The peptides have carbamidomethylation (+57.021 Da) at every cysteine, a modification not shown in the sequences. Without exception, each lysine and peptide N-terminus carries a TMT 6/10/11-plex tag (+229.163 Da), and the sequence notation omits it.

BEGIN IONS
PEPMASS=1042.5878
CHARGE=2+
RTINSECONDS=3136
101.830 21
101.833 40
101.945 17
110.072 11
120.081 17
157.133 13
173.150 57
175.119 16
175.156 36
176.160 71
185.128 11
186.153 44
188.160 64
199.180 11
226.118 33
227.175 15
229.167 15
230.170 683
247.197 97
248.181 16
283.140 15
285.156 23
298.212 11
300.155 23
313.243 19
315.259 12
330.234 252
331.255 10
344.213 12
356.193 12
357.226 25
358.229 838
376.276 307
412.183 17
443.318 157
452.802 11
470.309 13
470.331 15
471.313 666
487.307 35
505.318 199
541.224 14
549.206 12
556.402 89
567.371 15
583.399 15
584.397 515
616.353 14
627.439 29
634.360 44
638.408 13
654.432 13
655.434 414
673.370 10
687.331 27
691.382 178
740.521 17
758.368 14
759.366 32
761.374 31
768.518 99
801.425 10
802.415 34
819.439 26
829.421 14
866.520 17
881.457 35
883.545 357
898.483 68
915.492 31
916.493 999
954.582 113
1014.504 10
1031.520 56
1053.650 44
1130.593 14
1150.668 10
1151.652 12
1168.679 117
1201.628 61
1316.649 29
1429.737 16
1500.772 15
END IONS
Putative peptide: QLLALDAVDPQGEEK
P(correct): 99%
PTMs: only the fixed ones; Elemental formula: C86[13C]8H156N20[15N]2O30; Precursor mass error: +2.1 ppm; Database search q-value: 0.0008; Source protein: BAG family molecular chaperone regulator 5 (Bag5, Q8CI32); Organism: Mus musculus
Labelled peaks:
* 376.28 = y1 +K
* 505.32 = y2 +E
* 634.36 = y3 +E
* 691.38 = y4 +G
* 819.44 = y5 +Q
* 916.49 = y6 +P
* 1031.52 = y7 +D
* 1130.59 = y8 +V
* 1201.63 = y9 +A
* 1316.65 = y10 +D
* 1429.74 = y11 +L
* 1500.77 = y12 +A
* 358.23 = b1 +Q
* 471.31 = b2 +L
* 584.40 = b3 +L
* 655.43 = b4 +A
* 768.52 = b5 +L
* 883.55 = b6 +D
* 954.58 = b7 +A
* 1053.65 = b8 +V
* 1168.68 = b9 +D
* 487.31 = y2-H2O
* 616.35 = y3-H2O
* 673.37 = y4-H2O
* 801.43 = y5-H2O
* 802.42 = y5-NH3
* 898.48 = y6-H2O
* 567.37 = b3-NH3
* 638.41 = b4-NH3
* 866.52 = b6-NH3
* 1150.67 = b9-H2O
* 1151.65 = b9-NH3
* 330.23 = a1
* 443.32 = a2
* 556.40 = a3
* 627.44 = a4
* 740.52 = a5
* 157.13 = LA-CO internal
* 185.13 = LA internal
* 199.18 = LL-CO internal
* 226.12 = PQ internal
* 227.18 = LL internal
* 283.14 = PQG internal
* 298.21 = LLA internal
* 300.16 = ALD internal
* 412.18 = PQGE internal
* 541.22 = PQGEE internal
* 230.17 = cleaved tag

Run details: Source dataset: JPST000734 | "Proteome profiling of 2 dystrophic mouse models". The sample comes from Mus musculus. The sample: strain: C57BL/6 background; material: tibialis anterior muscle; health: mixed: healthy and Duchenne muscular dystrophy models; time: 80 weeks of age; multiplexed genotypes: wild type, mdx, mdx52 (3 mice each); fraction: IEF fraction 16. Digestion: trypsin. Instrument = Q Exactive; fragmentation = HCD.